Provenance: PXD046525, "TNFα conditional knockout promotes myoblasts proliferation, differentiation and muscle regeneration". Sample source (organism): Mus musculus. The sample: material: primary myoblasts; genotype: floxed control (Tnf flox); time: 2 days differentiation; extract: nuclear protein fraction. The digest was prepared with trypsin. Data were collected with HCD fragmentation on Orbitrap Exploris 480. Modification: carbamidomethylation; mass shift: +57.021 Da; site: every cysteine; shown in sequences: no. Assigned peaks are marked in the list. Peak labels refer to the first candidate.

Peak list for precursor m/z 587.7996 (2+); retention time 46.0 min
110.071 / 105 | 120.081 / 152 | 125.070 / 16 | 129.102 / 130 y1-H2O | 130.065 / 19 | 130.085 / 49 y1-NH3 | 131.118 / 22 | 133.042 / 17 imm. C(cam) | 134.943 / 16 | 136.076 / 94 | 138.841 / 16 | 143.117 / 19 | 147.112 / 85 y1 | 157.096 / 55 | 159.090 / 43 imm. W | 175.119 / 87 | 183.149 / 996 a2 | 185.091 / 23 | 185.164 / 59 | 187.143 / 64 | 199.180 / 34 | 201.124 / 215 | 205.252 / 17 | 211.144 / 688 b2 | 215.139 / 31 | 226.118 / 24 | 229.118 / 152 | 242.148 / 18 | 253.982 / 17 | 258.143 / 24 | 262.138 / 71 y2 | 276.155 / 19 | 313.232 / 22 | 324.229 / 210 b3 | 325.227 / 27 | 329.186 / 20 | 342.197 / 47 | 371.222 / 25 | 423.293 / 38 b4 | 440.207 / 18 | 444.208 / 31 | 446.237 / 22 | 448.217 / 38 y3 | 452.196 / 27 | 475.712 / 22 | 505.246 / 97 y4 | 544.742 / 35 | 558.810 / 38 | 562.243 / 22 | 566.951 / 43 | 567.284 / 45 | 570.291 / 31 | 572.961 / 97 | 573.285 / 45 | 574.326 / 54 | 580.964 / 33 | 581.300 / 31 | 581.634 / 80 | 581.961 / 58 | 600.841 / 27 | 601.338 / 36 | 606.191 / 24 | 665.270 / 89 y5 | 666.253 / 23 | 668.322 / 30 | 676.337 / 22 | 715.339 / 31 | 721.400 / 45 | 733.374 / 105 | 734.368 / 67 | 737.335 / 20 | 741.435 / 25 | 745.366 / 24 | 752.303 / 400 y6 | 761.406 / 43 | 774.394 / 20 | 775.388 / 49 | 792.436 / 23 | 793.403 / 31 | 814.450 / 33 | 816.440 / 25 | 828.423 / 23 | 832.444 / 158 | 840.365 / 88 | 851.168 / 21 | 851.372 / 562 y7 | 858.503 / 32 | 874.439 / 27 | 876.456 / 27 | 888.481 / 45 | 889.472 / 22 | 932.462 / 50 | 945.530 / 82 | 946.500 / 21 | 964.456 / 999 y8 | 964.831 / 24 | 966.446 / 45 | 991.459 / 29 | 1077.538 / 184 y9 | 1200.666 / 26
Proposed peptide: PIIVSCGWDK
Posterior probability: 99%
Modified residues: only the fixed ones
Elemental formula: C53H83N13O15S
Calculated mass: 1173.5852 Da
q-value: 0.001
Protein match: Small ribosomal subunit protein RACK1 (Rack1, P68040)
Residues: 163-172
Taxon: Mus musculus
Peptide ends: one end was not made by the enzyme
Order not fixed by the main ion series: none